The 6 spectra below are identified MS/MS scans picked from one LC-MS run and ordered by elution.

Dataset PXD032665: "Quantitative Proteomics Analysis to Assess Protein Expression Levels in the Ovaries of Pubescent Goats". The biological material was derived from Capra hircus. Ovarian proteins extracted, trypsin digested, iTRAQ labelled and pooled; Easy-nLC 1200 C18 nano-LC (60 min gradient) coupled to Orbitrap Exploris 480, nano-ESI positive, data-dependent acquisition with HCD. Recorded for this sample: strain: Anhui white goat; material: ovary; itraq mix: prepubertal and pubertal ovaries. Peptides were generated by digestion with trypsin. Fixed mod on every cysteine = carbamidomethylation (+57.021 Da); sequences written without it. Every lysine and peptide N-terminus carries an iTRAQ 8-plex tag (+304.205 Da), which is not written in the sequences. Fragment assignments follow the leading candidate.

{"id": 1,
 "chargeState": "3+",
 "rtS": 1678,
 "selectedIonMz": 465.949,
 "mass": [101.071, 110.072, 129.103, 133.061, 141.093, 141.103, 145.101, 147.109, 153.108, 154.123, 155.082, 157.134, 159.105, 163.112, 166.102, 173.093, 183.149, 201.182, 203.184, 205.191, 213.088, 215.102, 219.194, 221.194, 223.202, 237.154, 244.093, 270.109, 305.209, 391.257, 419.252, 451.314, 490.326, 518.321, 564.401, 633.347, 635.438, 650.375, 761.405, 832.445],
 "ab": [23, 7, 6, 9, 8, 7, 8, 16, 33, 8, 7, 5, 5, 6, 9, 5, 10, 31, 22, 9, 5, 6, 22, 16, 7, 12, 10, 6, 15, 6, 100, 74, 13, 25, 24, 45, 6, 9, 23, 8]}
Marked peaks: y1 at 451.314; y2 at 564.401; y3 at 635.438; b1 at 419.252; b2 at 518.321; b3 at 633.347; b4 at 761.405; b5 at 832.445; a1 at 391.257; a2 at 490.326; int VD at 215.102; int DQ at 244.093; Q immonium at 101.071; intact tag at 305.209
Top hit: NVDQAIK
Probability correct: 99%
Molecular formula: C47[13C]14H106N16[15N]2O18
Monoisotopic mass: 1394.8343 Da

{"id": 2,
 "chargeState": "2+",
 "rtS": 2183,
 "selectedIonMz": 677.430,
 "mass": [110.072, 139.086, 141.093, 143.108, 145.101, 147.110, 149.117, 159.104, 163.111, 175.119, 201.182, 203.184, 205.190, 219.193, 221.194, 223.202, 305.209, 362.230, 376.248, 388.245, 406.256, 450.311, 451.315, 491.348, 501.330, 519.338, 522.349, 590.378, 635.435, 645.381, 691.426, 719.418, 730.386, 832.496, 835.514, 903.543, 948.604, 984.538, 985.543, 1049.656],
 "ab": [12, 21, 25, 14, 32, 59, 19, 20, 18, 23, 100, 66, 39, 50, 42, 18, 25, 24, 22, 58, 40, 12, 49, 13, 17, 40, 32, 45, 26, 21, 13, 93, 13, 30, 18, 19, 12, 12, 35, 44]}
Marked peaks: y1 at 451.315; y2 at 522.349; y3 at 635.435; y5 at 835.514; y6 at 948.604; b1 at 406.256; b2 at 519.338; b3 at 590.378; b4 at 719.418; b5 at 832.496; b6 at 903.543; b2-H2O at 501.330; a2 at 491.348; a4 at 691.426; intact tag at 305.209
Top hit: TLAEIAK
Probability correct: 99%
Molecular formula: C47[13C]14H108N14[15N]2O17
Monoisotopic mass: 1352.8489 Da

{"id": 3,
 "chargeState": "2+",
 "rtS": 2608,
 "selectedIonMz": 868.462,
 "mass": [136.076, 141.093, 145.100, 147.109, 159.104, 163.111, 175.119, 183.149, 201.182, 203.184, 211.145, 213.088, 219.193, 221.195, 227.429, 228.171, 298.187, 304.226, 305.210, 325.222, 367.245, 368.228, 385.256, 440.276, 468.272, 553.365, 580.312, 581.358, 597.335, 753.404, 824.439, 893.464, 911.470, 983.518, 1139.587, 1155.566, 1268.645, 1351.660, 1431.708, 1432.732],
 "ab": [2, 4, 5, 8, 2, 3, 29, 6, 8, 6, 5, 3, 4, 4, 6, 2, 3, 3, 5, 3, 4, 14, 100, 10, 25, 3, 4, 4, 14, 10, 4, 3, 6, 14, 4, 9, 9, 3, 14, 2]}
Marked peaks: y1 at 175.119; y3 at 385.256; y5 at 597.335; y9 at 983.518; y11 at 1155.566; y12 at 1268.645; b1 at 468.272; b2 at 581.358; b4 at 753.404; b5 at 824.439; b6 at 911.470; b8 at 1139.587; b10 at 1351.660; y3-H2O at 367.245; y3-NH3 at 368.228; y5-NH3 at 580.312; b6-H2O at 893.464; a1 at 440.276; a2 at 553.365; int PL-CO at 183.149; int PL at 211.145; int PD at 213.088; Y immonium at 136.076; intact tag at 305.210
Top hit: YLGDASVEPDPLR
Probability correct: 99%
Molecular formula: C70[13C]7H122N19[15N]O25
Monoisotopic mass: 1734.9095 Da

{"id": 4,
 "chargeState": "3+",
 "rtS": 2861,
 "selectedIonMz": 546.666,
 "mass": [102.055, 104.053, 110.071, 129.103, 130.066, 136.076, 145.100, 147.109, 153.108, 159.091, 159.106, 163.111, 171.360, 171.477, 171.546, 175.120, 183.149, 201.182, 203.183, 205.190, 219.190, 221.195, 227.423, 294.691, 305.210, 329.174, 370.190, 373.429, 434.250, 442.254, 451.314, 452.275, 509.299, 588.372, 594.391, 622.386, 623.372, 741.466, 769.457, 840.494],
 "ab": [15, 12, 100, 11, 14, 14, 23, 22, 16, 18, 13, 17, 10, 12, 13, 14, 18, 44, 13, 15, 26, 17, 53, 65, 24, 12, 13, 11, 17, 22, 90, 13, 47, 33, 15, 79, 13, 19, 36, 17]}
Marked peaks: y1 at 451.314; y2 at 588.372; y2(2+) at 294.691; b1 at 452.275; b2 at 509.299; b3 at 622.386; b4 at 769.457; b5 at 840.494; a3 at 594.391; H immonium at 110.071; intact tag at 305.210
Top hit: FGLFAPIHK
Probability correct: 99%
Molecular formula: C66[13C]14H124N18[15N]2O16
Monoisotopic mass: 1636.9915 Da

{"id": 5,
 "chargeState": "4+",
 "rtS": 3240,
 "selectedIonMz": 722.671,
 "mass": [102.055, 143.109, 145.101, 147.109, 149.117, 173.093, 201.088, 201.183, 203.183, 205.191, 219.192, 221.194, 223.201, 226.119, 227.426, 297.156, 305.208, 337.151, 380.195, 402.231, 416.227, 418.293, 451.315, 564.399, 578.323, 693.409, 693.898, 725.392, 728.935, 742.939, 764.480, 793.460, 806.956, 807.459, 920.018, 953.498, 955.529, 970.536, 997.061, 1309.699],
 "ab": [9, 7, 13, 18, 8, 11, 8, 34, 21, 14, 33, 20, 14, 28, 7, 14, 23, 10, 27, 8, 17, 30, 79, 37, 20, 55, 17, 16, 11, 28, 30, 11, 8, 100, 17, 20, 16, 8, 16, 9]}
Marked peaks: y1 at 451.315; y2 at 564.399; y4 at 764.480; b1 at 418.293; b2 at 578.323; b3 at 725.392; b5 at 953.498; b6(2+) at 693.409; b7(2+) at 742.939; b8(2+) at 807.459; b10(2+) at 920.018; b11(2+) at 955.529; y10-NH3(2+) at 693.898; b12-H2O(2+) at 997.061; int AT at 173.093; int AE at 201.088; int PQ at 226.119; int PQA at 297.156; E immonium at 102.055
Top hit: LCFLDKVEPQATIAEIK
Probability correct: 99%
Molecular formula: C110[13C]21H219N30[15N]3O36S
Monoisotopic mass: 2886.6657 Da

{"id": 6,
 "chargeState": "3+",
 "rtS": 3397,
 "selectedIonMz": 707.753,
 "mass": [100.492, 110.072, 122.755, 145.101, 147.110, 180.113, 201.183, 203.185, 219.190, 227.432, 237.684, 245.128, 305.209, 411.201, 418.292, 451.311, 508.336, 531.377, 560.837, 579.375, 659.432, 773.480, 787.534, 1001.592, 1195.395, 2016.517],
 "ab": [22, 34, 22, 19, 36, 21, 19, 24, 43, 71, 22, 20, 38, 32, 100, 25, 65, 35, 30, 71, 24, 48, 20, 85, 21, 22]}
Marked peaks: y1 at 451.311; y2 at 508.336; y3 at 579.375; y8(2+) at 560.837; b1 at 418.292; b2 at 531.377; b3 at 659.432; b4 at 773.480; b6 at 1001.592; int PF at 245.128; intact tag at 305.209
Top hit: ILQNLDPPFSIAGK
Probability correct: 99%
Molecular formula: C84[13C]14H161N23[15N]2O26
Monoisotopic mass: 2120.2455 Da